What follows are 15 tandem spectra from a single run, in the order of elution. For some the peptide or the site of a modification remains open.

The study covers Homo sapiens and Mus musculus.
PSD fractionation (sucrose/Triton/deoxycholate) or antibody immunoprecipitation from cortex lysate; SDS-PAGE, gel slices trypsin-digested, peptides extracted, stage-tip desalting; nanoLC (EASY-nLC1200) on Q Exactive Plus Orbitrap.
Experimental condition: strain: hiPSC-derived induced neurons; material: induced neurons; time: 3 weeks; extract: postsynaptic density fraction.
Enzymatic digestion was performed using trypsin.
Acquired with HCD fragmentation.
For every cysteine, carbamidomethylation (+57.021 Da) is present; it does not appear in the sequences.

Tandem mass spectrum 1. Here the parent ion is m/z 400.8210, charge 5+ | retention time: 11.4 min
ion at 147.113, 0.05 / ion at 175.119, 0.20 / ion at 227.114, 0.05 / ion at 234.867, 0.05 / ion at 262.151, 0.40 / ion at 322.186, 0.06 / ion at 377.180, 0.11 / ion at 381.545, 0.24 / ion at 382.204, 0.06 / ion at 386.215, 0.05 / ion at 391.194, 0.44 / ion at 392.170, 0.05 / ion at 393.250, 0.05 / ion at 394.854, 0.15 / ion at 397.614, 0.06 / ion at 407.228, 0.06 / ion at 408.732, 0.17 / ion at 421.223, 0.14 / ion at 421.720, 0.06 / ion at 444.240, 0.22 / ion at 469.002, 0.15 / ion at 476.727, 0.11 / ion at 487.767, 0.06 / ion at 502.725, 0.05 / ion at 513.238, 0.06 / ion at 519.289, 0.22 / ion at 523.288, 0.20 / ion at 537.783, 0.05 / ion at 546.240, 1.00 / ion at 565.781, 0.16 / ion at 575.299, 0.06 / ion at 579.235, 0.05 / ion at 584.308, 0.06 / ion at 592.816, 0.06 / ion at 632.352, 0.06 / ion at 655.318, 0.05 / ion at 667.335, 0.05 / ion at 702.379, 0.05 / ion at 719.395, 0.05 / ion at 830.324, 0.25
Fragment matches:
175.119 y1 +R
391.194 y3 +SE
519.289 y4 +K
408.732 y7++ +PSL
487.767 y9++ +AS
523.288 y10++ +A
381.545 y11+++ +P
592.816 b11++
702.379 y6-NH3
421.223 b7-NH3++
584.308 b11-NH3++
Peptide: KTTHRPHPAASPSLKSER
Est. probability: 90%
Alternative assignments: nothing close
Calculated monoisotopic mass: 1999.0712 Da
Observed mass: 1999.069 Da

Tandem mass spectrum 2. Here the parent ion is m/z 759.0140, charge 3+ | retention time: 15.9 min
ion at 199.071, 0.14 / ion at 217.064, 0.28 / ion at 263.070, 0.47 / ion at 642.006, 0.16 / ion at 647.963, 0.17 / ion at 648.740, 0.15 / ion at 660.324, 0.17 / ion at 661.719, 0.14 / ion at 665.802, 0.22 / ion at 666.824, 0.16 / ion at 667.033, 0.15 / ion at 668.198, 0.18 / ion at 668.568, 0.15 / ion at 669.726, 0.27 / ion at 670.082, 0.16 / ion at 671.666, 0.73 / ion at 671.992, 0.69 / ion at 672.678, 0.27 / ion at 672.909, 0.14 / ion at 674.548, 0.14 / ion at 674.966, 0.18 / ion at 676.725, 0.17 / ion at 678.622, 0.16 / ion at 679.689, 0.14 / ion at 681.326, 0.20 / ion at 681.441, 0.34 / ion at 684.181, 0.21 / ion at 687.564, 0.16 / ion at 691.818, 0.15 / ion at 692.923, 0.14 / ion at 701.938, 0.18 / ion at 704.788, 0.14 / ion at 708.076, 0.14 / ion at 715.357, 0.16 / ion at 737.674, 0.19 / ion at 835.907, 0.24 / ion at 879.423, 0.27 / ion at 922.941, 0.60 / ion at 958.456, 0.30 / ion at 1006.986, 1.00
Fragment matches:
835.907 y17++
879.423 y18++ +S
922.941 y19++ +S
958.456 y20++ +A
1006.986 y21++ +P
263.070 b2 +M(ox)D
199.071 b2-CH4SO
Peptide: M(ox)DPASSGEGRPVSGHTDTTASAK
Est. probability: 60%
Alternative assignments: nothing close
Observed mass: 2274.020 Da

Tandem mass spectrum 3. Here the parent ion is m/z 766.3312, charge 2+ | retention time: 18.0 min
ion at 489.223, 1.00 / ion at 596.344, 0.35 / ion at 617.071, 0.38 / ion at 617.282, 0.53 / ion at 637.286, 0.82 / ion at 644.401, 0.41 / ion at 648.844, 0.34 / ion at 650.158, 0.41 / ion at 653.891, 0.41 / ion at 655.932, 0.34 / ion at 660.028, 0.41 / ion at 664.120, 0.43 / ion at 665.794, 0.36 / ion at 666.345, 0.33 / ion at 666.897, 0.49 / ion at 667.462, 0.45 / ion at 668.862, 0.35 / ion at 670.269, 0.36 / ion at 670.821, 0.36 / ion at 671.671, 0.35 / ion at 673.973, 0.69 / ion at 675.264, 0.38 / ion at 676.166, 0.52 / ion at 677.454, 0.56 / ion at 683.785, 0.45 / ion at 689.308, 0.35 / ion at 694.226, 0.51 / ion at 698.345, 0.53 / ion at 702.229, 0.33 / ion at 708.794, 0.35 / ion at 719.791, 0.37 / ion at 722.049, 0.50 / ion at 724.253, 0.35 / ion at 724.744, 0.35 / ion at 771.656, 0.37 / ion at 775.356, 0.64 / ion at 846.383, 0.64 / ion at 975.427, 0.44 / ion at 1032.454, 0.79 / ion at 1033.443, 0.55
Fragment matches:
489.223 y4
617.282 y6 +GA
775.356 y8 +GT
846.383 y9 +A
975.427 y10 +E
1032.454 y11 +G
637.286 y14++ +PGS
665.794 y15++ +G
Peptide: SGGGPGSGEAGTGAPCGR
Est. probability: 90%
Alternative assignments: nothing close
Calculated monoisotopic mass: 1530.6481 Da
Observed mass: 1530.648 Da

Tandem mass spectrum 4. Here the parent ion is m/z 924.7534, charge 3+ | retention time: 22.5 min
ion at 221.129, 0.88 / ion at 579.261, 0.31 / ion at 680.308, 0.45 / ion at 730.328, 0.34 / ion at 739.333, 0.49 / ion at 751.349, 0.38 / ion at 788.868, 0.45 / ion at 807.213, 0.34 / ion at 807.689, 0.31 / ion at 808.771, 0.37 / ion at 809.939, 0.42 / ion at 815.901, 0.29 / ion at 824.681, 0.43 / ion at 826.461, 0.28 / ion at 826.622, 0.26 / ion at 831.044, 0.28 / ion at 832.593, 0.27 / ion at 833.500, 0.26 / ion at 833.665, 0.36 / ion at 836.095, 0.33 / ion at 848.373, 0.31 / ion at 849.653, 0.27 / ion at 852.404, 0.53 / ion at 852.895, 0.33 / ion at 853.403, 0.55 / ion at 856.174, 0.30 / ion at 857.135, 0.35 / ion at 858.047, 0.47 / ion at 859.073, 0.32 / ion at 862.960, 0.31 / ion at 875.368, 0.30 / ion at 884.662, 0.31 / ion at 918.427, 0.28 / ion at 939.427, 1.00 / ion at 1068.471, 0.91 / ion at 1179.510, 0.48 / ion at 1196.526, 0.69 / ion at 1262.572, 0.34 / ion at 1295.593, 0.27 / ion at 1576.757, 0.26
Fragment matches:
579.261 y5
680.308 y6 +T
751.349 y7 +A
852.404 y8 +T
939.427 y9 +S
1068.471 y10 +E
1196.526 y11 +Q
1295.593 y12 +V
1262.572 y24++
739.333 b14++
788.868 b15++ +V
852.895 b16++ +Q
1179.510 y11-NH3
730.328 b14-H2O++
221.129 a2
853.403 b16++ isotope
Peptide: TFGSSAHKTQTDSEVQESTATSDETK
Est. probability: 90%
Alternative assignments: nothing close
Calculated monoisotopic mass: 2771.2370 Da
Observed mass: 2771.238 Da

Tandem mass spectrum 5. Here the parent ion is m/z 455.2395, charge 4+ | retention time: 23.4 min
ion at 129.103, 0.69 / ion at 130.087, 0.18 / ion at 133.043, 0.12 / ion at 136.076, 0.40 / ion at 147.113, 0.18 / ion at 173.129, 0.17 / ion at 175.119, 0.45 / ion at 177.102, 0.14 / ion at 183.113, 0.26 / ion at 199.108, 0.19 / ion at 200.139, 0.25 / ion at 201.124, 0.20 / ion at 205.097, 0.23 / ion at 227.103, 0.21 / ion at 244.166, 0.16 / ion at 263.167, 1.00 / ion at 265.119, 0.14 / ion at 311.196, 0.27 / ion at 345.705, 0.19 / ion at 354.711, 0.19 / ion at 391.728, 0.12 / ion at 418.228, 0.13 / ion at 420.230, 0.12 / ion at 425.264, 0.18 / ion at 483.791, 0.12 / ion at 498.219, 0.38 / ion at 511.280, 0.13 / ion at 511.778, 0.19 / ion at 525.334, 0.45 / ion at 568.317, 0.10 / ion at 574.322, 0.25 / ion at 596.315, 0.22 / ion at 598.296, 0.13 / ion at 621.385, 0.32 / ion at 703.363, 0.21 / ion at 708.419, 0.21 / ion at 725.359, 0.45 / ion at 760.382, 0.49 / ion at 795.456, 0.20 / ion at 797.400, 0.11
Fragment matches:
175.119 y1 +R
263.167 y4++ +PPR
511.778 y9++
596.315 b6
725.359 b7 +E
498.219 int PEAAE
Peptide: ARPEAAEAPEGVDPPRR
Est. probability: 90%
Alternative assignments: nothing close
Calculated monoisotopic mass: 1816.9180 Da
Observed mass: 1816.929 Da

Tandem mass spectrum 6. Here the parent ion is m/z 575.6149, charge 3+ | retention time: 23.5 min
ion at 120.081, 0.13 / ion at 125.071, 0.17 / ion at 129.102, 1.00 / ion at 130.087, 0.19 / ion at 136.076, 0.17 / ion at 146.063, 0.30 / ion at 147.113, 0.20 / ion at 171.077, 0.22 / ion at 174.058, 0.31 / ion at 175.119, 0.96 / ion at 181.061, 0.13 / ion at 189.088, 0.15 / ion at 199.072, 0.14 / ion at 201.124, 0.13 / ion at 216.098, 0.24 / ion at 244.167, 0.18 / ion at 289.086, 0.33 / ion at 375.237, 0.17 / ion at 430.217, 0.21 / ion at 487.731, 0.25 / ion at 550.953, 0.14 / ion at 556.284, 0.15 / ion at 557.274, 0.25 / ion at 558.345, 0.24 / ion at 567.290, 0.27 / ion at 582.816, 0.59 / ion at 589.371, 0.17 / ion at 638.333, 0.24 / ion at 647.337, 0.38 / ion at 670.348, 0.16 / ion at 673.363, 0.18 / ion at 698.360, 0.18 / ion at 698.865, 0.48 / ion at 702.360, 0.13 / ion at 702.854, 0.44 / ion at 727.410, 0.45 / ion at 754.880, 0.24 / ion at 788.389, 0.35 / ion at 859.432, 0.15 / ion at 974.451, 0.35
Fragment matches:
175.119 y1 +R
375.237 y3 +LS
589.371 y5 +TI
582.816 y11++
647.337 y12++ +E
754.880 y14++ +SQ
638.333 y12-H2O++
702.360 y13-H2O++
702.854 y13-NH3++
199.072 b2-H2O
189.088 a2
Peptide: ESSQEGSTSDKTILSR
Est. probability: 90%
Alternative assignments: nothing close
Calculated monoisotopic mass: 1723.8224 Da
Observed mass: 1723.823 Da

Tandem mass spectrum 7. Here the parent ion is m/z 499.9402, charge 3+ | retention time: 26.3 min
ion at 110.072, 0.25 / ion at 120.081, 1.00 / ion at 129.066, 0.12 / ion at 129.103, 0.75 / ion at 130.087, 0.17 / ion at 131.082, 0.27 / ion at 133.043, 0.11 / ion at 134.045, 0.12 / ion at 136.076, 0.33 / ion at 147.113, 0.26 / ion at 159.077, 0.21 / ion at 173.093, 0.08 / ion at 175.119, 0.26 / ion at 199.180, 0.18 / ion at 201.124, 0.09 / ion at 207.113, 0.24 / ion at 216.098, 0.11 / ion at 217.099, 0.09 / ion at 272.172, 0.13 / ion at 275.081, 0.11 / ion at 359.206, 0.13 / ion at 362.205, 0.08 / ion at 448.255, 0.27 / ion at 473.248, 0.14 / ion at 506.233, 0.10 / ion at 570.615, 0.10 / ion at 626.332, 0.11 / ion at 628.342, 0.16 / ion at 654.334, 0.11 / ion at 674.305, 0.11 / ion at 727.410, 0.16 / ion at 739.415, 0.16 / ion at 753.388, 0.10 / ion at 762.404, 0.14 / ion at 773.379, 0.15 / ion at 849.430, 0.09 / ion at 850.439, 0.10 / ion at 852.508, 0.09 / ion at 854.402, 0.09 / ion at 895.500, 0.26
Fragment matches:
175.119 y1 +R
895.500 y9
448.255 y9++
159.077 b2 +SA
131.082 a2
Peptide: SASQTKPPDGALAVR
Est. probability: 60%
Alternative assignments: nothing close
Observed mass: 1496.799 Da

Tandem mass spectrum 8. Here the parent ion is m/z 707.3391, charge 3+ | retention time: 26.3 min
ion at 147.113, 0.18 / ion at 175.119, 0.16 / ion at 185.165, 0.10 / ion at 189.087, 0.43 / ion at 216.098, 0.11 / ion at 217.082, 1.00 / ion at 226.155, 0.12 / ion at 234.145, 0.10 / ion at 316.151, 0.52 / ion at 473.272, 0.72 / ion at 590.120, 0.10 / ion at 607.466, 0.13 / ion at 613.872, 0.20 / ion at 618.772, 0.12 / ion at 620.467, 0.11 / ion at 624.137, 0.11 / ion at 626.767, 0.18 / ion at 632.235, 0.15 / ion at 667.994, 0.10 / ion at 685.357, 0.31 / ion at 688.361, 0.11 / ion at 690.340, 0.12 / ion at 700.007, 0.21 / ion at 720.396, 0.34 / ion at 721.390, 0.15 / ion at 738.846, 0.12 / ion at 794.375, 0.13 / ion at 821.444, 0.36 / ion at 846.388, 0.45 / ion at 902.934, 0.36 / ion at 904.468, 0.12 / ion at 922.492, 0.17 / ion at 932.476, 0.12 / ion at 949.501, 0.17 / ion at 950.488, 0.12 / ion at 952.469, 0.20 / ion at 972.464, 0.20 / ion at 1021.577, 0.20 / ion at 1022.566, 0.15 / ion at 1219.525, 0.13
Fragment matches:
147.113 y1 +K
473.272 y4 +PTQ
685.357 y6 +PD
972.464 y9 +SEA
738.846 y14++
846.388 y16++ +SQ
902.934 y17++ +L
952.469 y18++ +V
217.082 b2 +SE
316.151 b3 +V
189.087 a2
216.098 int SQ
Peptide: SEVLSQSSDSKSEAPDPTQK
Est. probability: 90%
Alternative assignments: nothing close
Calculated monoisotopic mass: 2118.9917 Da
Observed mass: 2118.995 Da

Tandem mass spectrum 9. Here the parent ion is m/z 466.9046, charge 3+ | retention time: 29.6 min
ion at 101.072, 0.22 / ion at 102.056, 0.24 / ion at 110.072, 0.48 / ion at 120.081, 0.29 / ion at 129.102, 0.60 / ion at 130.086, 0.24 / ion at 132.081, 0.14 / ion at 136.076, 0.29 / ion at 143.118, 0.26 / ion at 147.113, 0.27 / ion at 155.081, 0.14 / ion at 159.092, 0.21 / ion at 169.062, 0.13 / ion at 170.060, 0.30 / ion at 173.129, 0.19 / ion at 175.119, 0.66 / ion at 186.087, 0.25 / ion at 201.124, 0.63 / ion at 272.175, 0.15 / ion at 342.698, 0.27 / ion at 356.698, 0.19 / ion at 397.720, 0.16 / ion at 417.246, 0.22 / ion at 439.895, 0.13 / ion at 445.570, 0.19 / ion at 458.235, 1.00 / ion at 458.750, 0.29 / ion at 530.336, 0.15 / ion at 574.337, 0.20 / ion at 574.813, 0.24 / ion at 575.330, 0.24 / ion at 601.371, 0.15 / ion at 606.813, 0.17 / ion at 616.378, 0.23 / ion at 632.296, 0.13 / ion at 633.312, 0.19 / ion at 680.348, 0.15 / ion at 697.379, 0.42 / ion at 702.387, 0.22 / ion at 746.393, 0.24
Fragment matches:
175.119 y1 +R
458.235 y4 +PAD
606.813 y11++
697.379 b6
397.720 b7++ +P
574.813 y11-CH4SO++
680.348 b6-NH3
272.175 a2
445.570 prec-CH4SO+++
159.092 imm. W
Peptide: WLRPSGPM(ox)PADR
Est. probability: 90%
Alternative assignments: nothing close
Calculated monoisotopic mass: 1397.6874 Da
Observed mass: 1397.692 Da

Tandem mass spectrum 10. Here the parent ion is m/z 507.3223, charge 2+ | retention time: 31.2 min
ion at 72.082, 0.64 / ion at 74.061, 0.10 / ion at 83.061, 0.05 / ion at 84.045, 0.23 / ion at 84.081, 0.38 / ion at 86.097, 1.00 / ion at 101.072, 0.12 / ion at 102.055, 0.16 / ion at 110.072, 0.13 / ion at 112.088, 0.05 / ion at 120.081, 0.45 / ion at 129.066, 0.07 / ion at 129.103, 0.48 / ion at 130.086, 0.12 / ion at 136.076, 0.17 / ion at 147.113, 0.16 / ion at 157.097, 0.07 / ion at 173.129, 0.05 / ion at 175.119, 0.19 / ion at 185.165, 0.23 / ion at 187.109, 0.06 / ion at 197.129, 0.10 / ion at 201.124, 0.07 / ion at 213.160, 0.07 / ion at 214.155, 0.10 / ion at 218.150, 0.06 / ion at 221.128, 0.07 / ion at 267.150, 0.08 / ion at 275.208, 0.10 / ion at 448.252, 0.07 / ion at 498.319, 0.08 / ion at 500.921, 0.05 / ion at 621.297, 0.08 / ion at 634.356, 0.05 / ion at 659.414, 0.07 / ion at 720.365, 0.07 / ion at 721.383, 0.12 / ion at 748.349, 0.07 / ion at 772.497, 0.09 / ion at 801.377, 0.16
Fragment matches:
147.113 y1 +K
275.208 y2 +K
659.414 y6
772.497 y7 +L
129.103 y1-H2O
130.086 y1-NH3
101.072 a1
214.155 a2
498.319 prec-H2O++
72.082 imm. V
84.045 imm. Q-NH3
84.081 imm. K-NH3
86.097 imm. L/I
Peptide: QILGVIDKK
Est. probability: 99%
Alternative assignments: nothing close
Calculated monoisotopic mass: 1012.6281 Da
Observed mass: 1012.630 Da

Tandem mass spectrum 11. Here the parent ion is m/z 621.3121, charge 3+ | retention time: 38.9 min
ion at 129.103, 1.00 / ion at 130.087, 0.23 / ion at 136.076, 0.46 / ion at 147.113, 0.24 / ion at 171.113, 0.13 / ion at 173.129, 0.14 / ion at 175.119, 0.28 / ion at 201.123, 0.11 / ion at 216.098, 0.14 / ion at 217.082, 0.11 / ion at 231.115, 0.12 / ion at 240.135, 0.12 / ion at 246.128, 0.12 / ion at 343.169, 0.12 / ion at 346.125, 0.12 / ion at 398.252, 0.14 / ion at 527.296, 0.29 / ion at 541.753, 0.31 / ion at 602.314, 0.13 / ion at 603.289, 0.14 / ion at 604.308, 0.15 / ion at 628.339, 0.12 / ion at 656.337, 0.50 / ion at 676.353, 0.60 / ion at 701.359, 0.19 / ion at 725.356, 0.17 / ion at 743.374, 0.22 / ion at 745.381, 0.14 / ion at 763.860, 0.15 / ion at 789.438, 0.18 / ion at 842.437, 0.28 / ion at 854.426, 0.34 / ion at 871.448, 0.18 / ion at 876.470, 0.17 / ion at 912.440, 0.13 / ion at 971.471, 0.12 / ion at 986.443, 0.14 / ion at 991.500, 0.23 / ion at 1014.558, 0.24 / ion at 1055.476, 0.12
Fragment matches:
147.113 y1 +K
676.353 y6
789.438 y7 +L
876.470 y8 +S
991.500 y9 +D
398.252 b3 +RQL
527.296 b4 +E
656.337 b5 +E
743.374 b6 +S
129.103 y1-H2O
130.087 y1-NH3
201.123 y2-NH3
725.356 b6-H2O
1055.476 b9-H2O
628.339 a5
346.125 int EES
Peptide: RQLEESQDSLSEELAK
Est. probability: 99%
Alternative assignments: nothing close
Calculated monoisotopic mass: 1860.9065 Da
Observed mass: 1860.914 Da

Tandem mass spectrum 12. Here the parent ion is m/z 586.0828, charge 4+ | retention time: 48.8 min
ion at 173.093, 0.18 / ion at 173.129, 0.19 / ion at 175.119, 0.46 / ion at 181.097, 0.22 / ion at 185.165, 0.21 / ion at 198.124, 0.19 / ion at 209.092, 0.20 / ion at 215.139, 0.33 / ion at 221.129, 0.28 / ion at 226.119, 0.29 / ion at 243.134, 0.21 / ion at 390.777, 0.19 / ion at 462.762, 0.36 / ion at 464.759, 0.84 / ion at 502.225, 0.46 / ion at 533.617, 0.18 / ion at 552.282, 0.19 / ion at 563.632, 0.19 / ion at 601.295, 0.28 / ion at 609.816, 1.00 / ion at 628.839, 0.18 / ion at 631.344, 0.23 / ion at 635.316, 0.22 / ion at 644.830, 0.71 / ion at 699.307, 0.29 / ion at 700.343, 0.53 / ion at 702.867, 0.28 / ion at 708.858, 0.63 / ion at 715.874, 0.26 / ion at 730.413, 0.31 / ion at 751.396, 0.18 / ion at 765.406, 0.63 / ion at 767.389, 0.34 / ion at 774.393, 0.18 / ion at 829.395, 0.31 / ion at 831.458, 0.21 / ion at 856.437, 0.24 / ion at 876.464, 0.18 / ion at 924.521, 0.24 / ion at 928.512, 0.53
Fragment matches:
175.119 y1 +R
609.816 y10++
702.867 y12++ +SV
767.389 y13++ +E
552.282 y9-H2O++
601.295 y10-NH3++
173.129 a2
Peptide: SLRKPLLESVPYEEALANRR
Est. probability: 60%
Alternative assignments: nothing close
Observed mass: 2340.302 Da

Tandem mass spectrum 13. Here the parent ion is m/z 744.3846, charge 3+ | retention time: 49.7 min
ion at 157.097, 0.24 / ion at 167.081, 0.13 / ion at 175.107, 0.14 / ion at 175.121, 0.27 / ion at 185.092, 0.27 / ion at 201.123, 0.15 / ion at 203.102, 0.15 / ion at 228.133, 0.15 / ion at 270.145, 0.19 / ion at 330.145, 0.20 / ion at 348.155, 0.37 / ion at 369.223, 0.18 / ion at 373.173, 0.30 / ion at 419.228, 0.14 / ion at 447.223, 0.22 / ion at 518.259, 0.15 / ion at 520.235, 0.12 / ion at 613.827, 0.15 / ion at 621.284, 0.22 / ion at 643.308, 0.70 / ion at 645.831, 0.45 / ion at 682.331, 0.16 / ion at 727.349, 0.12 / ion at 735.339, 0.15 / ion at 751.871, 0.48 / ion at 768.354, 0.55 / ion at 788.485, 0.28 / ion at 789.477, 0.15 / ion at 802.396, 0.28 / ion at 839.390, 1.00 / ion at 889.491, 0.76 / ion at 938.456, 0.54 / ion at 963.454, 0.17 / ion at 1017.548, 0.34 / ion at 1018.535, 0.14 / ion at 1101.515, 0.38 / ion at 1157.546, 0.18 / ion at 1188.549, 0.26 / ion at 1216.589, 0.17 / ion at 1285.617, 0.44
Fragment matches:
175.121 y1 +R
369.223 y3 +PP
788.485 y7
645.831 y11++
751.871 y13++ +PD
802.396 y14++ +T
201.123 b2 +LS
613.827 y11-CH4SO++
270.145 b3-H2O
Peptide: LSSLNLTPDPEM(ox)EPPPKPPR
Est. probability: 90%
Alternative assignments: nothing close
Calculated monoisotopic mass: 2230.1304 Da
Observed mass: 2230.132 Da

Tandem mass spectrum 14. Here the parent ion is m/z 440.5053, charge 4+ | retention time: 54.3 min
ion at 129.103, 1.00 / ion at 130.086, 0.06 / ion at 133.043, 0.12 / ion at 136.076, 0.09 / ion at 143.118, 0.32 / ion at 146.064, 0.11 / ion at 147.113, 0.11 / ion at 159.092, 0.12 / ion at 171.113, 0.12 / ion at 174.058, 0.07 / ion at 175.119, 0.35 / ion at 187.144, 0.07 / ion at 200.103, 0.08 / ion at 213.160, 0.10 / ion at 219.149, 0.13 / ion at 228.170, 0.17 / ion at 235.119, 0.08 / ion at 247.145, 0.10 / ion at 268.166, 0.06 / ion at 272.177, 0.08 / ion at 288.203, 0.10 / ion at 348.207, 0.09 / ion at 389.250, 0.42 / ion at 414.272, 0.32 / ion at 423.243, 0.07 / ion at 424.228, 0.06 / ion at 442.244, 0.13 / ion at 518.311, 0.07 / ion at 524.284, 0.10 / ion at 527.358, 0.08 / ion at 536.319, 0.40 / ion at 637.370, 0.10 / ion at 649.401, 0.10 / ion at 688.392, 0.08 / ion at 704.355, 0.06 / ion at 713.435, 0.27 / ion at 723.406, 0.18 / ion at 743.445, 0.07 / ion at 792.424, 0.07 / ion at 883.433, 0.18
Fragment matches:
175.119 y1 +R
288.203 y2 +L
389.250 y3 +T
536.319 y4 +F
649.401 y5 +L
228.170 b2 +VK
518.311 y4-H2O
133.043 imm. C(cam)
Peptide: VKPPKESALCLFTLR
Est. probability: 90%
Alternative assignments: nothing close
Calculated monoisotopic mass: 1757.9862 Da
Observed mass: 1757.992 Da

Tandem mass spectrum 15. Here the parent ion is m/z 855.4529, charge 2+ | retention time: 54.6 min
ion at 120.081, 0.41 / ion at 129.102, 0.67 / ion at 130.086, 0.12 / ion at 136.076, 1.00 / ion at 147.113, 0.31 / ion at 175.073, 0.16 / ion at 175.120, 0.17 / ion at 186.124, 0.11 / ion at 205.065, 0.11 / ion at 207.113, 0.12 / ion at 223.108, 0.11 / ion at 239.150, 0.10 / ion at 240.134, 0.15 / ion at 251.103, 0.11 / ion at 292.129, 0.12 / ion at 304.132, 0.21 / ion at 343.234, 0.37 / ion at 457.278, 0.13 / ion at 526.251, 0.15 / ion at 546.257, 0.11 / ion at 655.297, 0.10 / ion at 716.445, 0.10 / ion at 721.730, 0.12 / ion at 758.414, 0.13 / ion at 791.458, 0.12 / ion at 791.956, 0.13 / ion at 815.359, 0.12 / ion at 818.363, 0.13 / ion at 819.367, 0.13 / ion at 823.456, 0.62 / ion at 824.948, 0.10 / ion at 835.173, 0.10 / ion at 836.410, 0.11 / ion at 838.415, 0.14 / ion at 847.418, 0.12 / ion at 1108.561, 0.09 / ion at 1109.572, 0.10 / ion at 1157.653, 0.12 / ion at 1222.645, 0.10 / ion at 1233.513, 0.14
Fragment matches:
147.113 y1 +K
343.234 y3 +PV
457.278 y4 +N
1108.561 y9
205.065 b2 +M(ox)G
304.132 b3 +V
129.102 y1-H2O
130.086 y1-NH3
1157.653 y10-CH4SO
240.134 b3-CH4SO
823.456 prec-CH4SO++
136.076 imm. Y
1109.572 y9 isotope
Peptide: M(ox)GVGKLEM(ox)YVLNPVK
Est. probability: 90%
Alternative assignments: nothing close
Calculated monoisotopic mass: 1708.8892 Da
Observed mass: 1708.891 Da